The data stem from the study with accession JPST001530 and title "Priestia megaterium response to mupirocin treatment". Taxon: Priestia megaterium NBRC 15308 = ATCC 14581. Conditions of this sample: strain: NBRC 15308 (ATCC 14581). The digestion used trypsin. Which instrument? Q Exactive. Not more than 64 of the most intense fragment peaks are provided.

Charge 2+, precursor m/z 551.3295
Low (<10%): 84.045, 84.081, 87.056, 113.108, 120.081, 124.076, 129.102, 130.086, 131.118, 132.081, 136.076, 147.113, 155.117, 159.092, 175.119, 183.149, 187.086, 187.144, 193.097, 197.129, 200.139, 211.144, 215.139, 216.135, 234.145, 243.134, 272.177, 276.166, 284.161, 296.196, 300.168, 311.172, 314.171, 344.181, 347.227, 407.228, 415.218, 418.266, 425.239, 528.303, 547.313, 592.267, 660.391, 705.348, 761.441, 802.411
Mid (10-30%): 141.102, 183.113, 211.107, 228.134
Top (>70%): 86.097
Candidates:
#1 INLTLEAISK: secure
Mods: none
Formula: C49H88N12O16
Calculated mass: 1100.6441 Da
Matched intensity: 68%
Backbone bonds with an ion: 8 of 9
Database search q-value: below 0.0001
Protein: Trigger factor (tig, A0A0B6AMQ8)
Observed mass: 1100.644 Da
Stretches of unproven order: I1-N2
What each peak is:
  84.045 E-18 immonium
  84.081 K-17 immonium
  86.097 L/I immonium
  87.056 N immonium
  129.102 y1-18
  130.086 y1-17
  147.113 y1
  187.144 int. LT-28
  197.129 int. LT-18
  200.139 a2
  211.107 b2-17
  215.139 int. LT
  216.135 y2-18
  228.134 b2
  234.145 y2
  243.134 int. LE
  314.171 int. LEA
  344.181 int. TLE
  347.227 y3
  415.218 int. TLEA
  418.266 y4
  425.239 b4-17
  547.313 y5
  660.391 y6
  761.441 y7